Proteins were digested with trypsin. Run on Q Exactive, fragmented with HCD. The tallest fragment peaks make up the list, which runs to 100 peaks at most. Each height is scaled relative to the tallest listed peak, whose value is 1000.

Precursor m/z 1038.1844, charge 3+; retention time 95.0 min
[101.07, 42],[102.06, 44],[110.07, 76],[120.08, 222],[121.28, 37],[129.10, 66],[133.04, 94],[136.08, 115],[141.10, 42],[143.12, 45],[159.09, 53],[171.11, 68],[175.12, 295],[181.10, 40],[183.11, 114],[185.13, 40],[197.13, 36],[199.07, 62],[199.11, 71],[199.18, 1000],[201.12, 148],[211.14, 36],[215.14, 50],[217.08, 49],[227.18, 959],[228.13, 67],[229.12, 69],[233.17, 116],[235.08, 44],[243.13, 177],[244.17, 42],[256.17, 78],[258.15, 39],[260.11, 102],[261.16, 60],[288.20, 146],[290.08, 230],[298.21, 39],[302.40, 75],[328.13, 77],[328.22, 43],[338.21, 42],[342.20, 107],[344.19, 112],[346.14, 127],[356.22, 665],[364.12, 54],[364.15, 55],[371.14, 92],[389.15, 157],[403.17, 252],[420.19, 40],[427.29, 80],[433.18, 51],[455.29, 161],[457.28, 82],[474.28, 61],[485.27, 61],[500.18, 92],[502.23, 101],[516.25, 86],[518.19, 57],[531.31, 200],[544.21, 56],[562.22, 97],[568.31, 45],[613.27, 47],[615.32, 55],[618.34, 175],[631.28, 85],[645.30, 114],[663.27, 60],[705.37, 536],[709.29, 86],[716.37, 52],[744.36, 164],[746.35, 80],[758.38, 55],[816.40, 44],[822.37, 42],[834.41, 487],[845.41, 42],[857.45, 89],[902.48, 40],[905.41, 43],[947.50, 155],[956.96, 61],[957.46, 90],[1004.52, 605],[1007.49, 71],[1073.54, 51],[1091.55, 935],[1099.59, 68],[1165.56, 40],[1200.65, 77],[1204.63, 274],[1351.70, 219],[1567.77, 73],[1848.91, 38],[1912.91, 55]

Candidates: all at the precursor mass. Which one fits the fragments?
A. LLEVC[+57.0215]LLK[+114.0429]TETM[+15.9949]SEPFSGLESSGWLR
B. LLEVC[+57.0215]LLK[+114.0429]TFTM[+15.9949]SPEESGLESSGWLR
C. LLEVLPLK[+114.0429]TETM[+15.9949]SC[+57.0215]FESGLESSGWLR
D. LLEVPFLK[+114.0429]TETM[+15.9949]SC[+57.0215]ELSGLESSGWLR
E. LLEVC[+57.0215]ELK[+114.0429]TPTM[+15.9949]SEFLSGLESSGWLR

E, i.e. LLEVC[+57.0215]ELK[+114.0429]TPTM[+15.9949]SEFLSGLESSGWLR.

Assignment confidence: firm
Assigned peaks:
  102.06 imm E
  120.08 imm F
  133.04 imm C(cam)
  143.12 int(GL-CO)
  159.09 imm W
  171.11 int(GL)
  175.12 y1
  181.10 int(TP-H2O)
  183.11 int(LS-H2O)
  199.07 int(SE-H2O)
  199.11 int(TP)
  199.18 a2
  201.12 int(LS)
  215.14 int(LE-CO)
  217.08 int(SE)
  227.18 b2
  229.12 int(EV)
  233.17 int(FL-CO)
  235.08 int(M[+15.9949]S)
  243.13 int(LE)
  258.15 int(LSG)
  260.11 int(VC[+57.0215])
  261.16 int(FL)
  288.20 y2
  290.08 int(C[+57.0215]E)
  328.13 int(PTM[+15.9949]-H2O)
  328.22 a3
  338.21 b3-H2O
  342.20 int(LEV)
  344.19 int(K[+114.0429]T)
  346.14 int(PTM[+15.9949])
  356.22 b3
  364.12 int(M[+15.9949]SE)
  364.15 int(SEF)
  371.14 int(EVC[+57.0215]-H2O)
  389.15 int(EVC[+57.0215])
  403.17 int(C[+57.0215]EL)
  427.29 a4
  433.18 int(PTM[+15.9949]S)
  455.29 b4
  457.28 int(LK[+114.0429]T)
  474.28 y3
  485.27 int(ELK[+114.0429])
  502.23 int(LEVC[+57.0215])
  518.19 int(EVC[+57.0215]E)
  531.31 y4
  562.22 int(PTM[+15.9949]SE)
  615.32 b5
  618.34 y5
  645.30 int(C[+57.0215]ELK[+114.0429])
  705.37 y6
  709.29 int(PTM[+15.9949]SEF)
  716.37 a6
  744.36 b6
  816.40 y7-H2O
  834.41 y7
  857.45 b7
  947.50 y8
  956.96 y17 2+
  957.46 y17 2+ isotope
  1004.52 y9
  1007.49 y18 2+
  1073.54 y10-H2O
  1091.55 y10
  1099.59 b8
  1204.63 y11
  1351.70 y12
  1567.77 y14
  1848.91 y17-CH4SO
  1912.91 y17